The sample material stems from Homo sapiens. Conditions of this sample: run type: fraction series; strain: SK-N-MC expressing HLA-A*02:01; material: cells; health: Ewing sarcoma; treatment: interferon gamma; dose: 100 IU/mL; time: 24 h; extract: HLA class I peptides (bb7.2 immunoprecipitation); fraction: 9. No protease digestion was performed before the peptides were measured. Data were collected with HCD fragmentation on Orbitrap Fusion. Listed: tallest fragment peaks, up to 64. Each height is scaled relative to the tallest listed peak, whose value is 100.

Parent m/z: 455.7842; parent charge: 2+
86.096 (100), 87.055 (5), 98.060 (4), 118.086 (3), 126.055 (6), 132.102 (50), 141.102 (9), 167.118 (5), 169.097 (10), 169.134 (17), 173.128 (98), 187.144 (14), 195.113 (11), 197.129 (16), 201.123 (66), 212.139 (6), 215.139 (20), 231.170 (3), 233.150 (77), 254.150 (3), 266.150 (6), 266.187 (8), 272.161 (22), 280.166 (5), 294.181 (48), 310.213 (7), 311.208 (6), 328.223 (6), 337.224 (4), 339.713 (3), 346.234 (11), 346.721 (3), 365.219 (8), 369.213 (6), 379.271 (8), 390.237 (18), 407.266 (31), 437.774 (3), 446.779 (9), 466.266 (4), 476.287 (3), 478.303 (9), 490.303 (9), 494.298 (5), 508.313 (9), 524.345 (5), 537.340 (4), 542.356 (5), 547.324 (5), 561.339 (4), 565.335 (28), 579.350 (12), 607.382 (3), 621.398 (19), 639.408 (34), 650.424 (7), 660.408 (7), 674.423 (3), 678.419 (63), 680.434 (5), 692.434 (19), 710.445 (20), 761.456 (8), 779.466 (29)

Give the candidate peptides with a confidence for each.
- SLAPPVLTL, probability 99%

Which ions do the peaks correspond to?
86.096 [imm L/I] | 132.102 [y1] | 141.102 [int. AP-CO] | 167.118 [int. PP-CO] | 169.097 [int. AP] | 169.134 [int. PV-CO] | 173.128 [a2] | 195.113 [int. PP] | 197.129 [int. PV] | 201.123 [b2] | 215.139 [y2-H2O] | 233.150 [y2] | 254.150 [b3-H2O] | 266.150 [int. APP] | 272.161 [b3] | 294.181 [int. PPV] | 310.213 [int. PVL] | 328.223 [y3-H2O] | 346.234 [y3] | 365.219 [int. APPV] | 369.213 [b4] | 407.266 [int. PPVL] | 446.779 [parent-H2O++] | 466.266 [b5] | 508.313 [int. PPVLT] | 524.345 [y5-H2O] | 537.340 [a6] | 542.356 [y5] | 547.324 [b6-H2O] | 565.335 [b6] | 621.398 [y6-H2O] | 639.408 [y6] | 650.424 [a7] | 660.408 [b7-H2O] | 678.419 [b7] | 692.434 [y7-H2O] | 710.445 [y7] | 761.456 [b8-H2O] | 779.466 [b8]

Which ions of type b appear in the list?
b2, b3, b4, b5, b6, b7 and b8.

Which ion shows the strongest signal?
The signal at m/z 86.096 is annotated imm L/I: the immonium ion of leucine or isoleucine.

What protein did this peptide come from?
Ubiquitin carboxyl-terminal hydrolase 16 (USP16, Q9Y5T5), residues 687 to 695.

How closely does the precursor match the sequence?
Theoretical m/z = 455.7840, thus error = +0.4 ppm.